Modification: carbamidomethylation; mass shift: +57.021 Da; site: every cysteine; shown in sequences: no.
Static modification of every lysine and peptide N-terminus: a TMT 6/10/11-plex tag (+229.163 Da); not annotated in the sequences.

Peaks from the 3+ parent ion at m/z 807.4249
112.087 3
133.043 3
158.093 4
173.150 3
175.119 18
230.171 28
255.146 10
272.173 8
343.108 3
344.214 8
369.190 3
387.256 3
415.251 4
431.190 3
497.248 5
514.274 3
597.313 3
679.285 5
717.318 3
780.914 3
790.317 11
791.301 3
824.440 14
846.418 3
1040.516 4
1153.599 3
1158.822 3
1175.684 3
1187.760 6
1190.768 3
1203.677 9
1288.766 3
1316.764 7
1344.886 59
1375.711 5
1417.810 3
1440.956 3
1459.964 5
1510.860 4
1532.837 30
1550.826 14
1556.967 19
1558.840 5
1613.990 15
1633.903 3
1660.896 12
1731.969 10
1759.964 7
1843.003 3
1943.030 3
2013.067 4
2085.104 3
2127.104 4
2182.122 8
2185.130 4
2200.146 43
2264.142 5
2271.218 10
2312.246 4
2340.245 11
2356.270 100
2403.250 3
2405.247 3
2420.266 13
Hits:
#1 NASNTEKLTDQVM[+15.9949]QNPR (confidence 99%)
Theoretical neutral mass: 2419.2531 Da
Precursor mass error: -0.1 ppm
Bonds covered: 12 of 16
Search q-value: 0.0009
From protein: Nucleosome assembly protein 1-like 4 (NAP1L4, Q99733)
Position in protein: 20-36
Protein's organism: Homo sapiens
Labelled peaks: 175.119 y1; 272.173 y2; 514.274 y4; 344.214 b1; 415.251 b2; 846.418 b6; 1203.677 b7; 1316.764 b8; 1417.810 b9; 1532.837 b10; 1660.896 b11; 1759.964 b12; 158.093 y1-NH3; 255.146 y2-NH3; 369.190 y3-NH3; 497.248 y4-NH3; 597.313 y5-CH4SO; 824.440 y7-CH4SO; 1040.516 y9-CH4SO; 1153.599 y10-CH4SO; 1510.860 y11-CH4SO; 2013.067 y16-CH4SO; 1843.003 b13-CH4SO; 2085.104 b15-CH4SO; 387.256 a2; 1175.684 a7; 1288.766 a8; 1731.969 a12; 2420.266 parent; 112.087 imm(R-NH3); 230.171 tag ion

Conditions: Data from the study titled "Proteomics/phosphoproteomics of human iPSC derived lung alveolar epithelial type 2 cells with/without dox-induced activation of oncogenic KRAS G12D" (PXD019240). Sample: Homo sapiens. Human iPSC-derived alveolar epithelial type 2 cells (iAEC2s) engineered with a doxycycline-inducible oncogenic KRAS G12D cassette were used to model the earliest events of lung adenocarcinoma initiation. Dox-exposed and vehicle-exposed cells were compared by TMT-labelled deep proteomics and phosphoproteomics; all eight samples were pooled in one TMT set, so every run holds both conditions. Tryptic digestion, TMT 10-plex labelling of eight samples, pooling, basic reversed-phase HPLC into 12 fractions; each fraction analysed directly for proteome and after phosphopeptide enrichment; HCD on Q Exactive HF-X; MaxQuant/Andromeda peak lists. Sample details: strain: iPSC line with NKX2-1 GFP and SFTPC tdTomato reporters; material: iPSC-derived alveolar epithelial type 2 cells; genotype: doxycycline-inducible KRAS G12D in AAVS1; extract: whole proteome; tmt mix: doxycycline vs vehicle. enzyme=trypsin. MS used: Q Exactive HF-X. The peak lists were processed by MaxQuant, which moves fragments of known charge to their 1+ m/z.